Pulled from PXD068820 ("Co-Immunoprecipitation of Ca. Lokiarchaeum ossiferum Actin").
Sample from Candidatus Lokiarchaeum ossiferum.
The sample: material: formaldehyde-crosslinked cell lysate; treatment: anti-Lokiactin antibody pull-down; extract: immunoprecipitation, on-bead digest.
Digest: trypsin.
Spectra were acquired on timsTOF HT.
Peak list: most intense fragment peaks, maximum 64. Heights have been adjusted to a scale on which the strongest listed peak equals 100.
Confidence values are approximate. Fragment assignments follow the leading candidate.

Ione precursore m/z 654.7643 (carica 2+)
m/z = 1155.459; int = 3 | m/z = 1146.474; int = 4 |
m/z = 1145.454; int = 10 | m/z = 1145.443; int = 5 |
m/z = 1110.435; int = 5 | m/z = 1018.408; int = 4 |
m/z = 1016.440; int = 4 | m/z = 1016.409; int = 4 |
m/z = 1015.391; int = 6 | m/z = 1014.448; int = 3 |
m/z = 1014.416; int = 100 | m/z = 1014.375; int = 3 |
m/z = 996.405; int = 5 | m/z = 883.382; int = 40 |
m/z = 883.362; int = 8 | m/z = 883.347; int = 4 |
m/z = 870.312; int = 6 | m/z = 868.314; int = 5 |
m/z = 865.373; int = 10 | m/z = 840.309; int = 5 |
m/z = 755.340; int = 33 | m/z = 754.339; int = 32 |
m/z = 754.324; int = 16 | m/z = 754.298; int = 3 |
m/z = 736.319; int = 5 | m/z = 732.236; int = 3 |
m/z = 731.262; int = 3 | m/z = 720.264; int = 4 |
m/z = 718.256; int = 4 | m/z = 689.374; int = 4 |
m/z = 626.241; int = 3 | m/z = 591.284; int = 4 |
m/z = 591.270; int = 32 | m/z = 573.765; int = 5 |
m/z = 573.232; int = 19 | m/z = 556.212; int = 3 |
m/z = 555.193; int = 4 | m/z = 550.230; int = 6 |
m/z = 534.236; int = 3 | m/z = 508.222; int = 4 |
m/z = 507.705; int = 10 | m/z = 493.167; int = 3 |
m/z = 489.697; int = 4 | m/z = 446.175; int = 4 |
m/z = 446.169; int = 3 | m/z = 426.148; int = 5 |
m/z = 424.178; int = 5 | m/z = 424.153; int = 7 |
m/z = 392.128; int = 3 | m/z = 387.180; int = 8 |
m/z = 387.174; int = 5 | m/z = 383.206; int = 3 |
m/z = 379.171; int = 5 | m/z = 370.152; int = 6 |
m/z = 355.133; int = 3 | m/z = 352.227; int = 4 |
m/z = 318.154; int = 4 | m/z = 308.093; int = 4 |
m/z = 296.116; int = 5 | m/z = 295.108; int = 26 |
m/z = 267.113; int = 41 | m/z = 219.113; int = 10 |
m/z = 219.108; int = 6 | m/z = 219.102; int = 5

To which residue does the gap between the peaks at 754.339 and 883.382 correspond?
Observed 129.043, residue mass 129.043, matched to glutamate (E).

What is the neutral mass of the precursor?
1307.514 Da, obtained as 2 × (m/z − 1.00728).

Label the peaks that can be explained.
y3 387.180; y5 591.270; y6 754.339; y7 883.382; y8 1014.416; y8++ 507.705; y9 1145.454; y9++ 573.232; b2 295.108; b3 426.148; b4 555.193; b5 718.256; y3-NH3 370.152; y7-H2O 865.373; y8-H2O 996.405; a2 267.113; internal MME 392.128; internal MEY 424.153

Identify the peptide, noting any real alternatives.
{"YMMEYGFCHK": 0.99}

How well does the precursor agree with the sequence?
Theoretical m/z = 654.7641, thus error = +0.2 ppm.

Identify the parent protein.
L-erythro-3,5-diaminohexanoate dehydrogenase N-terminal domain-containing protein (NEF87_002591, A0ABY6HUP6), residues 228 to 237.

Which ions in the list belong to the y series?
y3, y5, y6, y7, y8 and y9.

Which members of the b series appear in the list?
b2, b3, b4 and b5.